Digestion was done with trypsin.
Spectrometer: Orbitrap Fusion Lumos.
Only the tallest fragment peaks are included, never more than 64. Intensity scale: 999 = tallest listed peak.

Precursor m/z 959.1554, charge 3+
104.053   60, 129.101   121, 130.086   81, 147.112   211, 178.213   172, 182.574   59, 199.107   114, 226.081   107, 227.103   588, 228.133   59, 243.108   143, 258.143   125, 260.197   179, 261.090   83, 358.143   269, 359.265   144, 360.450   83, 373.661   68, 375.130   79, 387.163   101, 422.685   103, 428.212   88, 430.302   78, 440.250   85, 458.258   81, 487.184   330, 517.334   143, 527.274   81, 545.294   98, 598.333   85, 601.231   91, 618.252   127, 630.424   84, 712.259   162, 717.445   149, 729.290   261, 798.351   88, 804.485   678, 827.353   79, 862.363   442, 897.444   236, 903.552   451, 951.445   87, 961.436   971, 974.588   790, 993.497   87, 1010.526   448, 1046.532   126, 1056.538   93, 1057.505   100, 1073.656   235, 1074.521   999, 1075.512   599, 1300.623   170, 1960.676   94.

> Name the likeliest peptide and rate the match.
1. KGEQM(ox)NSAVLPEMENQVAVSSLSAVIK	0.99

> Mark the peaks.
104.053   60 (Imm-M), 129.101   121 (y1-H2O), 130.086   81 (y1-NH3), 147.112   211 (y1), 178.213   172 (n/a), 182.574   59 (n/a), 199.107   114 (int PE-CO), 226.081   107 (n/a), 227.103   588 (int PE), 228.133   59 (int QV), 243.108   143 (int NQ), 258.143   125 (int SAV), 260.197   179 (y2), 261.090   83 (int EM), 358.143   269 (int PEM), 359.265   144 (y3), 360.450   83 (n/a), 373.661   68 (n/a), 375.130   79 (int MEN), 387.163   101 (b7-H2O^2+), 422.685   103 (b8-H2O^2+), 428.212   88 (n/a), 430.302   78 (y4), 440.250   85 (n/a), 458.258   81 (n/a), 487.184   330 (int PEME), 517.334   143 (y5), 527.274   81 (n/a), 545.294   98 (n/a), 598.333   85 (n/a), 601.231   91 (int PEMEN), 618.252   127 (n/a), 630.424   84 (y6), 712.259   162 (n/a), 717.445   149 (y7), 729.290   261 (int PEMENQ), 798.351   88 (n/a), 804.485   678 (y8), 827.353   79 (n/a), 862.363   442 (b8), 897.444   236 (y25^3+), 903.552   451 (y9), 951.445   87 (b17^2+), 961.436   971 (b9), 974.588   790 (y10), 993.497   87 (n/a), 1010.526   448 (b10-CH4SO), 1046.532   126 (a10), 1056.538   93 (n/a), 1057.505   100 (b10-NH3), 1073.656   235 (y11), 1074.521   999 (b10), 1075.512   599 (n/a), 1300.623   170 (b12), 1960.676   94 (n/a).